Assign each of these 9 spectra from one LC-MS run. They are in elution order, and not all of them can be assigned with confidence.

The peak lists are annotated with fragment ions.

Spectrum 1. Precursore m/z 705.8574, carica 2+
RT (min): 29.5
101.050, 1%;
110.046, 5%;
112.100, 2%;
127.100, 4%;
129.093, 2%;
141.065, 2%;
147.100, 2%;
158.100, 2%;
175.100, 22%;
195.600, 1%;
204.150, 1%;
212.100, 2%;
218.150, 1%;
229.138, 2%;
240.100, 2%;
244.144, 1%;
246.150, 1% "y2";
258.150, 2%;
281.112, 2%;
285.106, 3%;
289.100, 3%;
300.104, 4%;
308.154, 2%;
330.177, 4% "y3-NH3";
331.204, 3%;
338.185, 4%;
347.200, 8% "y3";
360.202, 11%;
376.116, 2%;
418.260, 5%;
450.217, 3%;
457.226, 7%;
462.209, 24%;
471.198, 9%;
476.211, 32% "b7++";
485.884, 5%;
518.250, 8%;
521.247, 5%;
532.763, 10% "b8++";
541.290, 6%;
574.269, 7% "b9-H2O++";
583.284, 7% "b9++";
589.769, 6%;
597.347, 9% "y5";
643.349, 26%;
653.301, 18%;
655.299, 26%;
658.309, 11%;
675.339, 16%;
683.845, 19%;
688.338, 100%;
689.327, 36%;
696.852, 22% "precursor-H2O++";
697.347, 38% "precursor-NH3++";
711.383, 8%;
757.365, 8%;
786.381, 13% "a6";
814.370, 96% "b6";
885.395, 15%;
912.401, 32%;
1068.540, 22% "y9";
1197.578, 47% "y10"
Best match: [+57.0215]-RENTQQHITAR
Chance of being right: 0.90

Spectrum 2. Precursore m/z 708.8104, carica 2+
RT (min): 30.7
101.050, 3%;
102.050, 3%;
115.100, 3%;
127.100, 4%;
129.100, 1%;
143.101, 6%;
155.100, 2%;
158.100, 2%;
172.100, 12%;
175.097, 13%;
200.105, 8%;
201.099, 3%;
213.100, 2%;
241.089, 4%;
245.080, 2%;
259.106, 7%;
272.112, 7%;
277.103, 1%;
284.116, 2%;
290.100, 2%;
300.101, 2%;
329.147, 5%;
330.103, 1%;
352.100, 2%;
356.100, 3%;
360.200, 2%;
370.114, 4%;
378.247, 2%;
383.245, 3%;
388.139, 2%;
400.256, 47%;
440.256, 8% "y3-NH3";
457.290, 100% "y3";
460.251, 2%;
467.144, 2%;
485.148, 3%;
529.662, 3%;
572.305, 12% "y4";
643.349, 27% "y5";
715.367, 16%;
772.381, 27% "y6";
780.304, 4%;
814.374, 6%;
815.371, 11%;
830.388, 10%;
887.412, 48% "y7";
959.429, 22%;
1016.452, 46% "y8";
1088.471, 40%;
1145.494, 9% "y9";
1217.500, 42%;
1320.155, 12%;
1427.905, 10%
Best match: AAEEEDEADPK[+57.0215]R
Chance of being right: 0.70

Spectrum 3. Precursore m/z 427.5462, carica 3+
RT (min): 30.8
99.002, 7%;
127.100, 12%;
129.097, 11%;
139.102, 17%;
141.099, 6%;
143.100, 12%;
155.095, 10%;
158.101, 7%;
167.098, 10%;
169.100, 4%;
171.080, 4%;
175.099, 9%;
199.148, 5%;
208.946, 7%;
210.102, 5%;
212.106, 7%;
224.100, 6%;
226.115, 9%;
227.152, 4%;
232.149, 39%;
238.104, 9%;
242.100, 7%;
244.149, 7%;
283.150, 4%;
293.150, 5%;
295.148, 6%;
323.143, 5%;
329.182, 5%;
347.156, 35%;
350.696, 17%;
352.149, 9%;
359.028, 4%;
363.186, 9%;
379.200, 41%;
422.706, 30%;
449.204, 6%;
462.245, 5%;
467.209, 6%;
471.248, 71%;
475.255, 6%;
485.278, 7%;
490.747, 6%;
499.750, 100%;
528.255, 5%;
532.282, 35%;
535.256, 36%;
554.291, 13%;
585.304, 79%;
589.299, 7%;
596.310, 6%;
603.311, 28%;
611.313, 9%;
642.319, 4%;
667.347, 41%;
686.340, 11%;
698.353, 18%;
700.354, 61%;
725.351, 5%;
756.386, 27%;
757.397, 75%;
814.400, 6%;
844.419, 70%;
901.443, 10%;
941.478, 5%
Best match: unknown

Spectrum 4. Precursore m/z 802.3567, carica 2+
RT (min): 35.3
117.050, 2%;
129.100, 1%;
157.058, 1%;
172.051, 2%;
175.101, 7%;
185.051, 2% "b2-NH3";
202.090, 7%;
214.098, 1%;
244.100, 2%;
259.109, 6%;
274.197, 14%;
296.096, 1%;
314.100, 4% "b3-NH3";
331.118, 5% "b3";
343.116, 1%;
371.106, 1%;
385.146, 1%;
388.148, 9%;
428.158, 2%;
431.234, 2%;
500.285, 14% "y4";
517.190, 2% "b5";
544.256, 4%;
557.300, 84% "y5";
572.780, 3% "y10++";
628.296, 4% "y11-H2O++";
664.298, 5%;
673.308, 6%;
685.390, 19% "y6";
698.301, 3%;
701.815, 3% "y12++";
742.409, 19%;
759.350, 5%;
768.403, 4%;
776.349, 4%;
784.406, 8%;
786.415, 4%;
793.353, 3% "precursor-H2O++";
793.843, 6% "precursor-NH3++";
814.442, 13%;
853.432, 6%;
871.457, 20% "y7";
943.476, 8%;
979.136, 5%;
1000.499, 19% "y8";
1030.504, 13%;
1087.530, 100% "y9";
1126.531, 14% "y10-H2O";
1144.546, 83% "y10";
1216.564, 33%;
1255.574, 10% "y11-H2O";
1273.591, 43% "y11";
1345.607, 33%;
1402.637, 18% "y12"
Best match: SNEEGSEE[+57.0215]KGPEVR
Chance of being right: 0.35
Also possible: SNEEGSEEK[+57.0215]GPEVR (0.30); SNEEGSE[+57.0215]EKGPEVR (0.05)
The fragments leave the site open.

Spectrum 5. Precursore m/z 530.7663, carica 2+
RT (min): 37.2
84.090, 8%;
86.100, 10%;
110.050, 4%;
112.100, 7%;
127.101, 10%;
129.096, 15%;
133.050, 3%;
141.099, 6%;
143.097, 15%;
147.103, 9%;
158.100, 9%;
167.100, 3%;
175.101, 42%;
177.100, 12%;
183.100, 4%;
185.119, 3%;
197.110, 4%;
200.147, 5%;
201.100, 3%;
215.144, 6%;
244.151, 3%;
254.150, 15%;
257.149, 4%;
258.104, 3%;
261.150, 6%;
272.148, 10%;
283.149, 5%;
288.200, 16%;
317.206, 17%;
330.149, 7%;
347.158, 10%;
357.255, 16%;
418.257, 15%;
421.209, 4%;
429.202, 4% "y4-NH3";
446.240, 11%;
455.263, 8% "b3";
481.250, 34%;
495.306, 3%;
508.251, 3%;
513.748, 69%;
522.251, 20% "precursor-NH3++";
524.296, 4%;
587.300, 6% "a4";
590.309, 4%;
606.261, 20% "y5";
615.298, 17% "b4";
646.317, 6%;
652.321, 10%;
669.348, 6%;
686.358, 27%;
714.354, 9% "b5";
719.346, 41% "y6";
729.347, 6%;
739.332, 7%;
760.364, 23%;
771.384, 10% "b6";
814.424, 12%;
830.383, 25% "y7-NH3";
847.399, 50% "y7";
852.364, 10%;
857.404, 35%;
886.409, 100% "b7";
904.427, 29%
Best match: [+57.0215]-RQIC[+57.0215]VGDR
Chance of being right: 0.70

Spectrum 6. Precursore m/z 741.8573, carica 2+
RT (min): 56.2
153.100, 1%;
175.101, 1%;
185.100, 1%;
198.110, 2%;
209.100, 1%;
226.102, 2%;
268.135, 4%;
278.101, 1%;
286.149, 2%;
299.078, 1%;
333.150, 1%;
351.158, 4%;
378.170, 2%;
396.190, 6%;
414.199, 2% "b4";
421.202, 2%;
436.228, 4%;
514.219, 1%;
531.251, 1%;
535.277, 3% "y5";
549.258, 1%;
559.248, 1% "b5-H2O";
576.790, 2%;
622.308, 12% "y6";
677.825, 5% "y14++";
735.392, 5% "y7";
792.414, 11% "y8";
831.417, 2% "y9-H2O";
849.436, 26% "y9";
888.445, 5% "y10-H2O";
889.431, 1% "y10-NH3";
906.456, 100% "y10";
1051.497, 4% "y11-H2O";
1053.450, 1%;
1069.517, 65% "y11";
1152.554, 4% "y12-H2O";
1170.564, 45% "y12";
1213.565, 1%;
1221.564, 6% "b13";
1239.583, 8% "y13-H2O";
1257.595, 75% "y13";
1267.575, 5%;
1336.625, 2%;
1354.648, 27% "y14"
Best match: [+57.0215]-APSTYGGGLSVSSSR
Chance of being right: 0.85

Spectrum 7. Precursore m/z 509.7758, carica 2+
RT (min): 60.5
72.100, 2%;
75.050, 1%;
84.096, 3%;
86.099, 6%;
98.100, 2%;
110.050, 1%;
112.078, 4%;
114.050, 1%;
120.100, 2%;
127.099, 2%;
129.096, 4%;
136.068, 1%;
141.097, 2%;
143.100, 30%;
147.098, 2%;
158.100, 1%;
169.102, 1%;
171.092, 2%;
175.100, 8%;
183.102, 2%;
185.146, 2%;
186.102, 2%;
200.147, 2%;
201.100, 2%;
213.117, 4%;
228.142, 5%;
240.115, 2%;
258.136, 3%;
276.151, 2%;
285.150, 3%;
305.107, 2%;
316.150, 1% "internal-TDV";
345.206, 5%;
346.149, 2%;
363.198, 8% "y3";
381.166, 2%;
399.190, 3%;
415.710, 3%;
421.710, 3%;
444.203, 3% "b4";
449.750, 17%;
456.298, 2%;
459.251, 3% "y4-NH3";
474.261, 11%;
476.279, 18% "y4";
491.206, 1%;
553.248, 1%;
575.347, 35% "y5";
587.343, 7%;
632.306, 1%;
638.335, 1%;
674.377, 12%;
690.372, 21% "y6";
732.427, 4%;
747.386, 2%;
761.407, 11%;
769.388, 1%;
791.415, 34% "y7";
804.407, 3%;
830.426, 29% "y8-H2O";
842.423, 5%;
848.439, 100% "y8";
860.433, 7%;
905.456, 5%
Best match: [+57.0215]-IGTDVLSTR
Chance of being right: 0.75

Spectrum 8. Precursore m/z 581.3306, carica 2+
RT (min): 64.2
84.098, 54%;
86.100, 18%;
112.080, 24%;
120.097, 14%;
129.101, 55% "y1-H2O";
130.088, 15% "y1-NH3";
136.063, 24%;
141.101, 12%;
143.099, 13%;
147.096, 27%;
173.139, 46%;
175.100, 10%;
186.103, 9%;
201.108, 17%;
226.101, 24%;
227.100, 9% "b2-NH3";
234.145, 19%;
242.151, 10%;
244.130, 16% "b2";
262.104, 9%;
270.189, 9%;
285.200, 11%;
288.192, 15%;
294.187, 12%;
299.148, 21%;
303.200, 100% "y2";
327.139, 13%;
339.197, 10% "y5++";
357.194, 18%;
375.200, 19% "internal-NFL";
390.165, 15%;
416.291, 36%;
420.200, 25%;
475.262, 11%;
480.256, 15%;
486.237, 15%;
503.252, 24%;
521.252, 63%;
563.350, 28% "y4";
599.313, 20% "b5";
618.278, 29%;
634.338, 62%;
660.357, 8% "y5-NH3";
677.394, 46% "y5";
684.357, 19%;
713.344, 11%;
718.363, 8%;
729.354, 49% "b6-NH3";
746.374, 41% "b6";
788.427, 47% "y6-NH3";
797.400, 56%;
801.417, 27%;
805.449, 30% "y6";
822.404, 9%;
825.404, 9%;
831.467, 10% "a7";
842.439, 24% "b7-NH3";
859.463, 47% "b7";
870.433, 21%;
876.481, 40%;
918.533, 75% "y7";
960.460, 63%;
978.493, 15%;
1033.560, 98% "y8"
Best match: KDLQNFLK[+27.9949]K
Chance of being right: 0.80
Also possible: KDLQNFLKK[+27.9949] (0.05)
The fragments leave the site open.

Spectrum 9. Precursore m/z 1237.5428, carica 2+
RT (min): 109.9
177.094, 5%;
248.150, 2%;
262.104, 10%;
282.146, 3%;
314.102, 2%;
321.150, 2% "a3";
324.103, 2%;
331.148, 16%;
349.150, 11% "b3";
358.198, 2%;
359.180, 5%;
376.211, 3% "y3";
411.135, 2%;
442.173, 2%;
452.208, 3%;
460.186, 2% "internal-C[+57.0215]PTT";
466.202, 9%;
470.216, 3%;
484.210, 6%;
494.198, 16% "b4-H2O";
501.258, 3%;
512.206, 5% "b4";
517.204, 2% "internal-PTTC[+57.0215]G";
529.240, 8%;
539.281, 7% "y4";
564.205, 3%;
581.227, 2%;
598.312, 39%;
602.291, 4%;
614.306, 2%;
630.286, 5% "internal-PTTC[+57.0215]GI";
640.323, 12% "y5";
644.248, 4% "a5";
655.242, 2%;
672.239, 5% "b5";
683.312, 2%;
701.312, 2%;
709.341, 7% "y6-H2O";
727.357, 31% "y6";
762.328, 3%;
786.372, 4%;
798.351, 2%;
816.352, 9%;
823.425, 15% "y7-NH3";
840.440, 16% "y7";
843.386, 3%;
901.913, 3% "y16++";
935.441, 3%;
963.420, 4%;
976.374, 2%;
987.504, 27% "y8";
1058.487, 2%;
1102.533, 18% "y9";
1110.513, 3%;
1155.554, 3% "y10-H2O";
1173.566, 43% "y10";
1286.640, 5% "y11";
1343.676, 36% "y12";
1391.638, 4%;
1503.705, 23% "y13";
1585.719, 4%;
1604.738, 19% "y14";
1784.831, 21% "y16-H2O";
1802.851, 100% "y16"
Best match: [+57.0215]-FGSYC[+57.0215]PTTC[+57.0215]GIADFLSTYQTK
Chance of being right: 0.70

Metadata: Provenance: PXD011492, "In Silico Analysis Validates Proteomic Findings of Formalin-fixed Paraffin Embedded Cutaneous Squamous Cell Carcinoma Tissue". Source organism: Homo sapiens. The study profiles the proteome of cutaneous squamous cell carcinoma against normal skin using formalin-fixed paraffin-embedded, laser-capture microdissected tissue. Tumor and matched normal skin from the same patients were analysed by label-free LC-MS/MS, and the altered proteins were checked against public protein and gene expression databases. Experimental condition: material: skin tissue, formalin-fixed paraffin-embedded, laser-capture microdissected; clinical group: cutaneous squamous cell carcinoma tumor. Proteins were digested with trypsin. Spectrometer: LTQ Orbitrap.